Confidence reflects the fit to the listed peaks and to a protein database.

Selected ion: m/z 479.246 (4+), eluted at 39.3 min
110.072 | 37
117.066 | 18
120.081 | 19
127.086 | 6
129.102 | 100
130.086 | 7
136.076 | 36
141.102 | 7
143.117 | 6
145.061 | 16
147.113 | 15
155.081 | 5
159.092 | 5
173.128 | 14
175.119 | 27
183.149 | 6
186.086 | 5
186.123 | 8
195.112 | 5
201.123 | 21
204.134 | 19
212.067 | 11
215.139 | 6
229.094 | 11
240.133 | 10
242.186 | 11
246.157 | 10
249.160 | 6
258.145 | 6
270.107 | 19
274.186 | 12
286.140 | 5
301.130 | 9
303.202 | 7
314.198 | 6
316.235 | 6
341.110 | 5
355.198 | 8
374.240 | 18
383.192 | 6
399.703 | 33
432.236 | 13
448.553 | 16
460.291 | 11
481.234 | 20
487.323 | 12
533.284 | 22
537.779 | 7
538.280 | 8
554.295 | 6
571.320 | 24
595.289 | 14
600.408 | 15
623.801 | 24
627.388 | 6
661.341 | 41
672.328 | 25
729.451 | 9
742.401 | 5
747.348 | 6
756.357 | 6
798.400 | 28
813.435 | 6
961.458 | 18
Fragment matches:
y1 +R: 175.119
y2 +A: 246.157
y3 +W: 432.236
y4 +T: 533.284
y5 +Q: 661.341
y6 +H: 798.400
y6^2+: 399.703
y7 +Y: 961.458
y7^2+: 481.234
y8^2+ +I: 537.779
y9^2+ +D: 595.289
y10^2+ +G: 623.801
y11^2+ +P: 672.328
y11^3+: 448.553
b2 +GS: 145.061
b3 +L: 258.145
b6 +KGQ: 571.320
y13-NH3^2+: 756.357
b3-H2O: 240.133
b6-NH3: 554.295
a2: 117.066
int PG-CO: 127.086
int PG: 155.081
int SL-CO: 173.128
int GQ: 186.086
int KG: 186.123
int SL: 201.123
int LK: 242.186
int PGD: 270.107
int GDI: 286.140
int YH: 301.130
int PGDI: 383.192
imm H: 110.072
imm Y: 136.076
imm W: 159.092
y8^2+ isotope: 538.280
ID: GSLKGQPGDIYHQTWAR
Probability correct: 0.99
Mods: none; Calculated mass: 1912.9544 Da; Bonds covered: 13 of 16; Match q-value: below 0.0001; Protein's organism: Homo sapiens
Another precursor seems to contribute: NNELIAVGK/2 at m/z 479.27, with y1 147.113, y2 204.134, b2 229.094, y3 303.202, y4 374.240, y5 487.323, y6 600.408, y7 729.451

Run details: Origin (species): Homo sapiens. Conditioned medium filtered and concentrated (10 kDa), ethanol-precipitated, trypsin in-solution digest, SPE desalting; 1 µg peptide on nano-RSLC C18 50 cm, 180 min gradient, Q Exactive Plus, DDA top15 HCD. Experimental condition: strain: LN308 glioblastoma cell line; material: conditioned medium (secretome); medium: serum-free DMEM; extract: ethanol-precipitated proteins, tryptic digest. Digested with trypsin. Note that fragmentation was by HCD.